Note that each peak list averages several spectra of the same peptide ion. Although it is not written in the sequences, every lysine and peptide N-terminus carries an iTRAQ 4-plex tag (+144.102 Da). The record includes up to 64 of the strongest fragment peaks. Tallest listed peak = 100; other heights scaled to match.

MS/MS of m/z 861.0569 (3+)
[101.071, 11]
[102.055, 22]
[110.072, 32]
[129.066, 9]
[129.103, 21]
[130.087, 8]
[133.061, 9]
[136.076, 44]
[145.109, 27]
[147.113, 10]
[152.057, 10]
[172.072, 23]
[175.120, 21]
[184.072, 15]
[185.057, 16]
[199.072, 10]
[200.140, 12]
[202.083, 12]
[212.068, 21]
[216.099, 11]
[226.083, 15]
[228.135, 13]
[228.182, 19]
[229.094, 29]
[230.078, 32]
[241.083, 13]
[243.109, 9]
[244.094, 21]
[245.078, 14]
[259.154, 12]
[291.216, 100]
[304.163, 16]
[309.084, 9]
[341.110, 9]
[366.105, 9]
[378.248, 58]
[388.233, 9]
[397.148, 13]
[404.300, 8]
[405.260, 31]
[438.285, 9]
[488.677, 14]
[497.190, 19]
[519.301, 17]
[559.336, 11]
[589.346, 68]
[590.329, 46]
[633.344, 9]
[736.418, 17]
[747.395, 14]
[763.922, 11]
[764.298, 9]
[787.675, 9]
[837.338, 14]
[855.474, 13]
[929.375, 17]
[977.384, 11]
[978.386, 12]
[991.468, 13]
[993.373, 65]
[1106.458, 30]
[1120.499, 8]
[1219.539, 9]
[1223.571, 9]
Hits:
#1 ENM(+15.99)DNNDIIIEEDENNNNK - confident, 99%
Elemental formula: C97[13C]6H165N29[15N]2O44S | Matched intensity: 31% | Cleavages seen: 11 of 18
Assigned peaks:
291.216  y1
405.260  y2
519.301  y3
633.344  y4
747.395  y5
991.468  y7
1120.499  y8
764.298  b5
993.373  b7
1106.458  b8
1219.539  b9
388.233  y2-NH3
929.375  b7-CH4SO
102.055  imm(E)
145.109  whole tag

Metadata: Material from Plasmodium falciparum was analysed. Fragmentation technique: HCD.